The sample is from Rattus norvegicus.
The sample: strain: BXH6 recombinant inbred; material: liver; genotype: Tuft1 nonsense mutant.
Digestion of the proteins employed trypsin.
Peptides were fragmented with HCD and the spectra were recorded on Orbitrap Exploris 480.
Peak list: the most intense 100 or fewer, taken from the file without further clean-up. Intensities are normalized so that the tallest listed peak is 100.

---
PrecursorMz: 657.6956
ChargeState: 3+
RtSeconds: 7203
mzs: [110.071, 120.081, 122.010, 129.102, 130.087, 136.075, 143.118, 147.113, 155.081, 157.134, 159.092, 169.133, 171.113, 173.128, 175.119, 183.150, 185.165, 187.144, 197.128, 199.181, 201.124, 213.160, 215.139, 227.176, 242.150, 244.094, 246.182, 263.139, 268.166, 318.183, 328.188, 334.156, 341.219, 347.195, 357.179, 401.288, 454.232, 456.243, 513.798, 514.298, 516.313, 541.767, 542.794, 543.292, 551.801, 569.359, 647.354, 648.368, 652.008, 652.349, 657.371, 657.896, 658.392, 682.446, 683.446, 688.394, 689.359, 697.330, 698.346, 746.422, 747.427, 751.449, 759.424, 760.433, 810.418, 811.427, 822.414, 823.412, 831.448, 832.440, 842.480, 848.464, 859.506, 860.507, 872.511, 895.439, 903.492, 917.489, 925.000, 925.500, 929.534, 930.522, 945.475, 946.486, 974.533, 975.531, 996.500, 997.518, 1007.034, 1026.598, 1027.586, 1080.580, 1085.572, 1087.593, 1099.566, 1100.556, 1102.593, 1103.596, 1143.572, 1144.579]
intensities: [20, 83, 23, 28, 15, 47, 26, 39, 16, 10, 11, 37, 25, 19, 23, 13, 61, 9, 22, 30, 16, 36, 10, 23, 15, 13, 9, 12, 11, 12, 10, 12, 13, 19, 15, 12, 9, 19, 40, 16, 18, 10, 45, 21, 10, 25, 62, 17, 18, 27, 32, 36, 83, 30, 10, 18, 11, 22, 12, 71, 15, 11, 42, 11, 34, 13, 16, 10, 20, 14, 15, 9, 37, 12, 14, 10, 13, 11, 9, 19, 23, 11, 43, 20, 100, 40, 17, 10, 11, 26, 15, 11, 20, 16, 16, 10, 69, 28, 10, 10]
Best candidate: RWLLLC(mmts)NPGLADLIAEK 0.99
Calculated monoisotopic mass: 1970.0482 Da; Error: +8.5 ppm; Species: Rattus norvegicus; Measured neutral mass: 1970.065 Da
Identified fragments: 129.102: y(1)-18; 130.087: y(1)-17; 147.113: y(1); 159.092: W immonium; 242.150: internal GLA; 268.166: internal PGL; 347.195: y(3); 357.179: internal GLAD; 454.232: internal PGLAD; 513.798: y(10)(2+); 514.298: y(10)(2+) isotope; 541.767: b(9)-17(2+); 569.359: b(4); 652.008: parent-17(3+); 652.349: parent-17(3+) isotope; 682.446: b(5); 683.446: b(5) isotope; 688.394: y(6); 759.424: y(7); 760.433: y(7) isotope; 831.448: b(6); 848.464: b(15)(2+); 872.511: y(8); 917.489: a(7); 929.534: y(9); 945.475: b(7); 946.486: b(7) isotope; 1026.598: y(10); 1099.566: b(9)